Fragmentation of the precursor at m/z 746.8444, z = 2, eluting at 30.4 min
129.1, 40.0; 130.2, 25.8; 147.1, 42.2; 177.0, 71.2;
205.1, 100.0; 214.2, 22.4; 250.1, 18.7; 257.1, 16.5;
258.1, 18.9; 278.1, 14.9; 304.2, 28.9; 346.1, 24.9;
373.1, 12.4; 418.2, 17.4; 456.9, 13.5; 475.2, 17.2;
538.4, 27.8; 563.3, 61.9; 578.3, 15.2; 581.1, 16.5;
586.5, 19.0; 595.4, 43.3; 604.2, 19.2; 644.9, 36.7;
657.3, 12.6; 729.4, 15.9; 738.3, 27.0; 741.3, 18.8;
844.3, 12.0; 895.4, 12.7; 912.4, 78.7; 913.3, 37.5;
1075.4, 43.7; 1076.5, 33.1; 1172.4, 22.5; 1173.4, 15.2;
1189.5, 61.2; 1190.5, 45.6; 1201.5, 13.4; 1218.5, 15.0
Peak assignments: 147.1 = y1 +K, 346.1 = y3 +AQ, 475.2 = y4 +E, 604.2 = y5 +E, 741.3 = y6 +H, 912.4 = y8 +GN, 456.9 = y8^2, 1075.4 = y9 +Y, 538.4 = y9^2, 1189.5 = y10 +N, 595.4 = y10^2, 644.9 = y11^2 +V, 205.1 = b2 +GF, 304.2 = b3 +V, 418.2 = b4 +N, 581.1 = b5 +Y, 1218.5 = b11, 129.1 = y1-H2O, 257.1 = y2-H2O, 258.1 = y2-NH3, 895.4 = y8-NH3, 1172.4 = y10-NH3, 586.5 = y10-H2O^2, 563.3 = b5-H2O, 1201.5 = b11-NH3, 177.0 = a2, 913.3 = y8 iso1, 1076.5 = y9 iso1, 1173.4 = y10-NH3 iso1, 1190.5 = y10 iso1
Top candidate: GFVNYGNHEEAQK [0.99]
Modifications: none
Molecular formula: C65H93N19O22
Calculated monoisotopic mass: 1491.6743 Da
Precursor mass error: -0.0 ppm
Cleavages seen: 10 of 12
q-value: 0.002
Termini: one end was not made by the enzyme

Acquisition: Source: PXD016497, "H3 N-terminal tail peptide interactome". Organism: Xenopus laevis. enzyme=trypsin. The measurements used Orbitrap Fusion as the mass spectrometer and HCD for fragmentation. The fragment scans are low resolution (about ±0.5 m/z).